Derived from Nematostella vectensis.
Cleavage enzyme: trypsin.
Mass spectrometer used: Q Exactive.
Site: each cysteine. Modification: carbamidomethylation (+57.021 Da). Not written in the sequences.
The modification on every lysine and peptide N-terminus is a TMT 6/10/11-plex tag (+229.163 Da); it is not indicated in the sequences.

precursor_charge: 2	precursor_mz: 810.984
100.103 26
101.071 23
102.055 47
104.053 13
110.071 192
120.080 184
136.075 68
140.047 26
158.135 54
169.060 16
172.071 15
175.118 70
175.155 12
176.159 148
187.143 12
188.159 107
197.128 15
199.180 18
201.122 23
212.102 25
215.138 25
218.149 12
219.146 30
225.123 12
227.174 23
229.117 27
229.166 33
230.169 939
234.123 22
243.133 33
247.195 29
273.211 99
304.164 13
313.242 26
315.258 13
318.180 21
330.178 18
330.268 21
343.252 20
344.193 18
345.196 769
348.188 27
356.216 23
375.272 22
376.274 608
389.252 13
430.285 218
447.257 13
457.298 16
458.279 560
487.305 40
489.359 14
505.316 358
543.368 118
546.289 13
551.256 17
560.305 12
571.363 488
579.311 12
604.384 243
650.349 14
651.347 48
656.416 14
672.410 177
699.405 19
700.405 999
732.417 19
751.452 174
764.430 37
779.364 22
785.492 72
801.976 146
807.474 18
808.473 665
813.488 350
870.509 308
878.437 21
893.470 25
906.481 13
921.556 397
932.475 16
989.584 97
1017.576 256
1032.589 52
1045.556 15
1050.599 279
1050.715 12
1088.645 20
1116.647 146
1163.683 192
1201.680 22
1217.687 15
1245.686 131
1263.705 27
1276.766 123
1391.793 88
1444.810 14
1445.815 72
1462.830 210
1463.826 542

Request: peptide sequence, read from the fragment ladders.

The precursor m/z of 810.984 at charge 2+ translates to a neutral mass of 1619.953 Da.

y series read C-terminus first; origin at water plus a proton (19.018):
y1 376.274: +357.256 = K(+229.16)
y2 505.316: +129.042 = E
y3 604.384: +99.068 = V
y4 751.452: +147.068 = F
y5 808.473: +57.021 = G
y6 921.556: +113.083 = L/I
y7 1050.599: +129.043 = E
y8 1163.683: +113.084 = L/I
y9 1276.766: +113.083 = L/I
The whole peptide (MH+) lies 344.19 above the last y ion, matching D with the terminal +229.16

b series (read from the N-terminus; start 1.007, a proton):
b1 345.196: +344.189 = D with the terminal +229.16
b2 458.279: +113.083 = L/I
b3 571.363: +113.084 = L/I
b4 700.405: +129.042 = E
b5 813.488: +113.083 = L/I
b6 870.509: +57.021 = G
b7 1017.576: +147.067 = F
b8 1116.647: +99.071 = V
b9 1245.686: +129.039 = E
From the last b ion to the whole peptide (MH+ - H2O): 357.26 = K(+229.16)

The spectrum is assigned to DLLEIGFVEK, calculated mass 1619.954 Da. The masses do not tell L from I, so that choice is not read from the ladders.

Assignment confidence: 0.99
Identified fragments: y1 = 376.27, y2 = 505.32, y3 = 604.38, y4 = 751.45, y5 = 808.47, y6 = 921.56, y7 = 1050.60, y8 = 1163.68, y9 = 1276.77, b1 = 345.20, b2 = 458.28, b3 = 571.36, b4 = 700.41, b5 = 813.49, b6 = 870.51, b7 = 1017.58, b8 = 1116.65, b9 = 1245.69, y2-H2O = 487.31, y7-H2O = 1032.59, a2 = 430.29, a3 = 543.37, a4 = 672.41, a5 = 785.49, a7 = 989.58, a8 = 1088.65, a9 = 1217.69, parent-H2O++ = 801.98, int. LL-CO = 199.18, int. VE-CO = 201.12, int. LE-CO = 215.14, int. LE-H2O = 225.12, int. LL = 227.17, int. VE = 229.12, int. LE = 243.13, int. GFV = 304.16, int. IGF = 318.18, int. LLE = 356.22, Imm-E = 102.06, Imm-F = 120.08, tag ion = 230.17